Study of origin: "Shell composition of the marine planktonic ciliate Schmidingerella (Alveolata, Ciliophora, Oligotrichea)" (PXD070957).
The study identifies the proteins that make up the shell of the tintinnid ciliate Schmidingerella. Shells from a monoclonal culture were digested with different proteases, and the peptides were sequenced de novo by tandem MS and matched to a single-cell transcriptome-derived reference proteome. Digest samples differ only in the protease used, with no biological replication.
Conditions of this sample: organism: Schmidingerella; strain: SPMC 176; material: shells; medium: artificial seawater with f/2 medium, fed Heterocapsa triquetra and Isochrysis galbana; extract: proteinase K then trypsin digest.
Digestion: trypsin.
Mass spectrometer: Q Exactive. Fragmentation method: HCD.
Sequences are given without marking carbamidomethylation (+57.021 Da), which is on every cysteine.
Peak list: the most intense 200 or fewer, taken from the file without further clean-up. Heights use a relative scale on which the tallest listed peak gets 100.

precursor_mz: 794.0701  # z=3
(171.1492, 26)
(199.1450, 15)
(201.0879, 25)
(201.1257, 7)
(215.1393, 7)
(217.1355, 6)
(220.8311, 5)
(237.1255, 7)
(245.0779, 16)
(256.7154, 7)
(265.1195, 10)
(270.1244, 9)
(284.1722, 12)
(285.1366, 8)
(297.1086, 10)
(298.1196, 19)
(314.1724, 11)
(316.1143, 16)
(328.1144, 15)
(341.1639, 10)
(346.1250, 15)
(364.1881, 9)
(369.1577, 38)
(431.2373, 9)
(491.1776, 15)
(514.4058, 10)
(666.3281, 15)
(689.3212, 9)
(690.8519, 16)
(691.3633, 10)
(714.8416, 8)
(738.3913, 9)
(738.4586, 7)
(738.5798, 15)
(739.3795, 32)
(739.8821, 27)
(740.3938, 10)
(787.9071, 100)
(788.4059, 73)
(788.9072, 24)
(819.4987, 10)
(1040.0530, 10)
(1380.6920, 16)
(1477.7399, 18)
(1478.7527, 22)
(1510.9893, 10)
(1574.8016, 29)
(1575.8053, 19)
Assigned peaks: 171.15 [a2]; 199.15 [b2]; 237.13 [internal TY-CO]; 245.08 [internal DE]; 265.12 [internal TY]; 284.17 [y2]; 285.14 [internal FH]; 314.17 [b3]; 328.11 [internal DET-H2O]; 346.13 [internal DET]; 364.19 [internal TYV]; 431.24 [y3]; 689.32 [b6-H2O]; 690.85 [y11^2+]; 739.38 [y12^2+]; 739.88 [y12^2+ iso1]; 787.91 [y13^2+]; 788.41 [y13^2+ iso1]; 788.91 [y13^2+ iso2]; 819.50 [y6]; 1380.69 [y11]; 1477.74 [y12]; 1478.75 [y12 iso1]; 1574.80 [y13]; 1575.81 [y13 iso1]
Shortlist:
- VVDETYVPPPFSDDKFIFHK (strong, 90%)
Monoisotopic mass: 2379.1787 Da | Error: +4.1 ppm | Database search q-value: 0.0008 | Termini: one end was not made by the enzyme | Stretches of unproven order: E4-V7, P10-D14, K15-I17, H19-K20